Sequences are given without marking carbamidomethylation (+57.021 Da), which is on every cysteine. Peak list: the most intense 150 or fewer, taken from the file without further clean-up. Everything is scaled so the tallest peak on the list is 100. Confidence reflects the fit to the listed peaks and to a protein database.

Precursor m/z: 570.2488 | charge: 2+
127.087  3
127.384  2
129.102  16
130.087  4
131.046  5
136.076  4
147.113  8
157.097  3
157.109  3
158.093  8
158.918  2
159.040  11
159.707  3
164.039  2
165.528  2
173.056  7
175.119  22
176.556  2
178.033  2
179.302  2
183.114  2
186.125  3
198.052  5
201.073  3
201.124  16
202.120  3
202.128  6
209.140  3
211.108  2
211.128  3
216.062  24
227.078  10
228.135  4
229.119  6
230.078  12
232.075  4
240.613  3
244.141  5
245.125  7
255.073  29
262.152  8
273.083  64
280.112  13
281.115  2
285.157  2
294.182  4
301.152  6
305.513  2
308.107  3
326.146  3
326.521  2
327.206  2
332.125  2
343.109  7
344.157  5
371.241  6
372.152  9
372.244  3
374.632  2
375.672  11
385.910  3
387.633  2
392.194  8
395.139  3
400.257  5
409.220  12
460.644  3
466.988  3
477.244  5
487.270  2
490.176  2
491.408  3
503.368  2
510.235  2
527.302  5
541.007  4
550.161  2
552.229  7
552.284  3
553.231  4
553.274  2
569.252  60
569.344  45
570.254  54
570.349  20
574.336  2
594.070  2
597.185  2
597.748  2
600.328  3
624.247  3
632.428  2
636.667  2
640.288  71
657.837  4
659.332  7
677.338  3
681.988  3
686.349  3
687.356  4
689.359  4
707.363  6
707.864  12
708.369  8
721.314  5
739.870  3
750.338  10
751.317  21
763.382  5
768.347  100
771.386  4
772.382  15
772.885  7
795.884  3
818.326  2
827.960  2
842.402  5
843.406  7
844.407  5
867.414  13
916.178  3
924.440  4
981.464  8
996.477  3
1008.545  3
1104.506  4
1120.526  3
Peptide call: (+43.01)-DGGVQACFSR, very high
Theoretical neutral mass: 1138.4826 Da
Precursor error: +0.4 ppm
Matched intensity: 49%
Source protein: Guanine nucleotide-binding protein G(i) subunit alpha-3 (GNAI3, P08754)
Annotated peaks:
| m/z | ion |
|---|---|
| 129.102 | int(GV-CO) |
| 131.046 | a1 |
| 157.097 | int(GV) |
| 157.109 | y1-H2O |
| 158.093 | y1-NH3 |
| 159.040 | b1 |
| 175.119 | y1 |
| 198.052 | b2-H2O |
| 216.062 | b2 |
| 228.135 | int(VQ) |
| 232.075 | int(AC) |
| 244.141 | y2-H2O |
| 245.125 | y2-NH3 |
| 255.073 | b3-H2O |
| 262.152 | y2 |
| 273.083 | b3 |
| 280.112 | int(CF-CO) |
| 281.115 | int(CF-CO) isotope |
| 285.157 | int(GVQ) |
| 308.107 | int(CF) |
| 344.157 | a4 |
| 372.152 | b4 |
| 375.672 | y6-H2O++ |
| 392.194 | y3-NH3 |
| 395.139 | int(CFS) |
| 409.220 | y3 |
| 552.229 | y4-NH3 |
| 553.231 | y4-NH3 isotope |
| 640.288 | y5 |
| 750.338 | y6-H2O |
| 751.317 | y6-NH3 |
| 768.347 | y6 |
| 867.414 | y7 |
| 924.440 | y8 |
| 981.464 | y9 |

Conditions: Sampled organism(s): Homo sapiens. The sample: clinical group: histologically normal; time: adult; material: CD4+ T cells; extract: basic reversed-phase peptide fractionation; method: basic reversed-phase fractionation, LTQ Orbitrap Elite; fraction: 22. The enzyme used for digestion was trypsin. Fragmentation was carried out by HCD.